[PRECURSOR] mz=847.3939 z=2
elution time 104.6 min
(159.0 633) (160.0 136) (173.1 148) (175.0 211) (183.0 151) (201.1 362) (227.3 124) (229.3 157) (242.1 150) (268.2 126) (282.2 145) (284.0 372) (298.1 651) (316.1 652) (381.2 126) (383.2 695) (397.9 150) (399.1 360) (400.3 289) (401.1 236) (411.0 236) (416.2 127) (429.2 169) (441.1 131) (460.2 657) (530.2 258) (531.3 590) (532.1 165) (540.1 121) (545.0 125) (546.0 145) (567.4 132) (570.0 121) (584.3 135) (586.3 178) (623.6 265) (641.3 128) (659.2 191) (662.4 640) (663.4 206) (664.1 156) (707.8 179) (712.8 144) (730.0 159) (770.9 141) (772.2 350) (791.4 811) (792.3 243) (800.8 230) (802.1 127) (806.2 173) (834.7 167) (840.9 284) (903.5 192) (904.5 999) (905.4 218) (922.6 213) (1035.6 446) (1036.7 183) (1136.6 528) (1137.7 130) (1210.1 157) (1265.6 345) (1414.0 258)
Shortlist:
1. EADIETMLEMAGLDR | firm, 99%
Molecular formula: C69H116N18O27S2
Calculated monoisotopic mass: 1692.7699 Da
Error: +2.0 ppm
Backbone bonds with an ion: 10 of 14
Protein's organism: Methylorubrum extorquens
Residues whose order the peaks leave open: E1-A2, G12-R15
Fragment assignments: {"904.5": "y8", "791.4": "y7", "460.2": "y4", "316.1": "b3", "298.1": "b3-H2O", "662.4": "y6", "531.3": "y5", "1136.6": "y10", "1035.6": "y9", "201.1": "b2", "1265.6": "y11", "792.3": "y7 M+1", "905.4": "y8 M+1", "663.4": "y6 M+1", "903.5": "b8", "659.2": "b6", "1036.7": "y9 M+1", "429.2": "b4", "532.1": "y5 M+1", "183.0": "b2-H2O", "173.1": "a2", "1137.7": "y10 M+1", "641.3": "b6-H2O"}

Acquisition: Origin (species): Methylorubrum extorquens PA1. Experimental condition: strain: PA1; material: bacterial cells; setting: in planta (Arabidopsis thaliana phyllosphere). Proteolysis was carried out with trypsin. Recorded with HCD fragmentation (instrument: Orbitrap Fusion). MS2 resolution: low (0.5 m/z tolerance).